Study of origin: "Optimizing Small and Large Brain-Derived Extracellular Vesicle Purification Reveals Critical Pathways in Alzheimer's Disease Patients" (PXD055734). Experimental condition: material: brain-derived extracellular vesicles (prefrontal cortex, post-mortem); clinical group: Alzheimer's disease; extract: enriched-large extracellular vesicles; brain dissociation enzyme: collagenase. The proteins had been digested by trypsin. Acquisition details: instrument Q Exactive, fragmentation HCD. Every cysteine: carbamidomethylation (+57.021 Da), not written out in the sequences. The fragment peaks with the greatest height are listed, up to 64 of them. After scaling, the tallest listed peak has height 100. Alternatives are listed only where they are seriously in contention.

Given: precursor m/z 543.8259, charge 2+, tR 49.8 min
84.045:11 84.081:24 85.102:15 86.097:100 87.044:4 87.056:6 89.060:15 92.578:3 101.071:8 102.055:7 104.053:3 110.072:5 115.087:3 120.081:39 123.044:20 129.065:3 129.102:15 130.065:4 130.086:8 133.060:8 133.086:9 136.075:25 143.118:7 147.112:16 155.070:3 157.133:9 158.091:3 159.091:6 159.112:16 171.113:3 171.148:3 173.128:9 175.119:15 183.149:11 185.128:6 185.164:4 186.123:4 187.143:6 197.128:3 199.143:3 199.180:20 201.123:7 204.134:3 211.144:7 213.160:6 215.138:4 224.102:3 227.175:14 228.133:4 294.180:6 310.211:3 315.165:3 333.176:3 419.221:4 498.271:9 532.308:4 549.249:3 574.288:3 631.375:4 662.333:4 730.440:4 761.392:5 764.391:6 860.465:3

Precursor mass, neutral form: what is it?
Evaluating 2 × (m/z − 1.00728) gives 1085.637 Da.

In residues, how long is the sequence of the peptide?
Its length is 10 residues.

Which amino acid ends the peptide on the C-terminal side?
K, lysine.

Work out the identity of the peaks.
147.112 = y_1 | 333.176 = y_3 | 549.249 = y_5 | 662.333 = y_6 | 860.465 = y_8 | 227.175 = b_2 | 129.102 = y_1-H2O | 130.086 = y_1-NH3 | 315.165 = y_3-H2O | 199.180 = a_2 | 84.045 = E-H2O immonium | 84.081 = K-NH3 immonium | 86.097 = L/I immonium | 102.055 = E immonium

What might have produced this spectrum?
1) ILVVITDGEK: firm, 98%